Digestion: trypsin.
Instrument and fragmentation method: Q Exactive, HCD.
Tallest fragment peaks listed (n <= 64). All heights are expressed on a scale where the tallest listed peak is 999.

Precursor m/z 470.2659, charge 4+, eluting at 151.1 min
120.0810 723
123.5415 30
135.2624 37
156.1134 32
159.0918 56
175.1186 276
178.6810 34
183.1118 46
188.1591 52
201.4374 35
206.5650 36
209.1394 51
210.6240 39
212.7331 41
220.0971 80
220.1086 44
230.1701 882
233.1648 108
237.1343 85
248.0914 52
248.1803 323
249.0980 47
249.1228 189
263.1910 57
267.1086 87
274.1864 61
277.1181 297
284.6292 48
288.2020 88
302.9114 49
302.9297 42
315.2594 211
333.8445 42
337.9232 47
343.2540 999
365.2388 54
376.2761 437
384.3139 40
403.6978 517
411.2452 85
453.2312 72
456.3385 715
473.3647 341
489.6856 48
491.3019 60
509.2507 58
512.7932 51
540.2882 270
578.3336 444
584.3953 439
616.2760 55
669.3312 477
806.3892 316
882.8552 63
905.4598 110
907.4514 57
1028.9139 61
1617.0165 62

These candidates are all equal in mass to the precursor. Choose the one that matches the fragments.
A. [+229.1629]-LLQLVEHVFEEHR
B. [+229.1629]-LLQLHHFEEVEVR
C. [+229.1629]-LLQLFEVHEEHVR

(C)
Matching the b and y ions to the spectrum gives 4 for A, 6 for B and 12 for C.

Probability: 0.99
Marked peaks:
343.25: b1+
230.17: whole tag
120.08: imm F
456.34: b2+
403.70: y6++
669.33: y5+
584.40: b3+
806.39: y6+
277.12: internal FE
175.12: y1+
540.29: y4+
315.26: a1+
249.12: internal FE-CO
905.46: y7+
267.11: internal HE
237.13: internal VH
411.25: y3+
453.23: y7++
274.19: y2+
209.14: internal VH-CO
249.10: internal HE-H2O